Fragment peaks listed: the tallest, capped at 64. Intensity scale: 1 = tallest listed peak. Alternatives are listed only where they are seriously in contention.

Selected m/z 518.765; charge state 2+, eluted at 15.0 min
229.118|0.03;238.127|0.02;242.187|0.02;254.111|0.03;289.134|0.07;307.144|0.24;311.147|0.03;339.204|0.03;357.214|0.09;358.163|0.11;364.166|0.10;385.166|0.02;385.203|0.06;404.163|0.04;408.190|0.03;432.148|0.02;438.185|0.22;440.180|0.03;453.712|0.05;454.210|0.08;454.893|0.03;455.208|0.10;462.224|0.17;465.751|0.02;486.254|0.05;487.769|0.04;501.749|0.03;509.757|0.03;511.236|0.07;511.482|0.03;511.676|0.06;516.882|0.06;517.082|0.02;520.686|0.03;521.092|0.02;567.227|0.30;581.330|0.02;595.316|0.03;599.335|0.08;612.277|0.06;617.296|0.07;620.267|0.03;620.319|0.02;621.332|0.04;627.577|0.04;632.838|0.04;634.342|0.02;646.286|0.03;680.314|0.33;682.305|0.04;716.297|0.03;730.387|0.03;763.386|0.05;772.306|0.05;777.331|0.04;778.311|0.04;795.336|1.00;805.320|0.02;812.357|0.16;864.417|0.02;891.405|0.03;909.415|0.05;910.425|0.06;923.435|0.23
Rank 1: LKDLEMC(cam)K, 99%
Modified residues: carbamidomethylation on C7; Elemental formula: C43H77N11O14S2; Monoisotopic mass: 1035.5093 Da; Stretches of unproven order: C7-K8
Peak assignments: internal DL 229.118 | b2 242.187 | y2-H2O 289.134 | y2 307.144 | b3-H2O 339.204 | b3 357.214 | internal DLE 358.163 | y3 438.185 | y7-NH3++ 453.712 | y7++ 462.224 | internal KDLE 486.254 | precursor-H2O++ 509.757 | y4 567.227 | b5-H2O 581.330 | b5 599.335 | y5 680.314 | b6 730.387 | y6-H2O 777.331 | y6-NH3 778.311 | y6 795.336 | y7 923.435

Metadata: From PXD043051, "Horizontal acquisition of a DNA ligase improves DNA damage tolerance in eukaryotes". The specimen is from Adineta vaga. The sample: material: whole animal soluble protein extract. The proteins underwent trypsin digestion. Acquired on timsTOF Pro.